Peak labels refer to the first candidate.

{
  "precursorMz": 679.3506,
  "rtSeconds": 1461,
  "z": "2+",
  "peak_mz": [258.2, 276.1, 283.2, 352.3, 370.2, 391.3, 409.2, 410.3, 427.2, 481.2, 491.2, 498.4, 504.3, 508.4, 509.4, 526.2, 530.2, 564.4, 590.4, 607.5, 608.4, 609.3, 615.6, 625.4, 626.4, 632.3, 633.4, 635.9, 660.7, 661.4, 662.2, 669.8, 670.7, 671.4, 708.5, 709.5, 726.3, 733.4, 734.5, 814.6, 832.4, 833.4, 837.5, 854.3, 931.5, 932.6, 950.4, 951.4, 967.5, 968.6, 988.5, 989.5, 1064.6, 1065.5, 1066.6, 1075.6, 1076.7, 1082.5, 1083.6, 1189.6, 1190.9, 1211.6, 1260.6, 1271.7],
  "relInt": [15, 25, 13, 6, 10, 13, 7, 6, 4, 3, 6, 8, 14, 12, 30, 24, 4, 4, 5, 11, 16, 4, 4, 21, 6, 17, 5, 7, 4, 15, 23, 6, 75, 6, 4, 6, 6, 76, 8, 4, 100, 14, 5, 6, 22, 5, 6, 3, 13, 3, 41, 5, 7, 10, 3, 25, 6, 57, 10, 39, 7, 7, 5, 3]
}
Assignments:
m/z 832.4: y7
m/z 733.4: y6
m/z 670.7: parent-H2O++
m/z 1082.5: b11
m/z 988.5: y9
m/z 1189.6: y11
m/z 1075.6: y10
m/z 276.1: y2
m/z 526.2: b6
m/z 931.5: y8
m/z 625.4: b7
m/z 632.3: y5
m/z 258.2: y2-H2O
m/z 833.4: y7 iso1
m/z 504.3: y4
m/z 283.2: b3
m/z 967.5: b10
m/z 391.3: y3
m/z 508.4: b6-H2O
m/z 1083.6: b11 iso1
m/z 1065.5: b11-NH3
m/z 370.2: b4
m/z 734.5: y6 iso1
m/z 1211.6: b12
m/z 409.2: b5-H2O
m/z 1064.6: b11-H2O
m/z 626.4: b7 iso1
m/z 950.4: b10-NH3
m/z 1076.7: y10 iso1
m/z 854.3: b9
m/z 726.3: b8
m/z 1260.6: y12
m/z 837.5: b9-NH3
m/z 989.5: y9 iso1
m/z 932.6: y8 iso1
m/z 633.4: y5 iso1
m/z 427.2: b5
m/z 968.6: b10 iso1
m/z 951.4: b10-NH3 iso1
m/z 1066.6: b11-NH3 iso1
ID: PANSGVVTQLDEK
Certainty: 99%
Modified residues: none; Elemental formula: C57H96N16O22; Mass error: -1.4 ppm; Backbone bonds with an ion: 12 of 12; Residues whose order the peaks leave open: none

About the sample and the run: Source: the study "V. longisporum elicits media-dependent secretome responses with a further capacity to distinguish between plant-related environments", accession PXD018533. Sampled organism(s): Verticillium longisporum. The study compares the secreted proteins (exoproteome) of the vascular plant pathogen Verticillium longisporum grown in different media, including non-plant media, pectin-rich simulated xylem medium and xylem sap extracted from Brassica napus. Pre-grown mycelium was shifted into each medium for four days, and supernatant proteins were analysed by gel-based label-free LC-MS/MS. The sample: strain: Vl43; material: culture supernatant (exoproteome); medium: simulated xylem medium; time: 4 days in test medium after 4 days pre-culture. Cleavage enzyme: trypsin. The fragmentation method was CID, and the measurements were made on LTQ Orbitrap Velos. The fragment scans are low resolution (about ±0.5 m/z).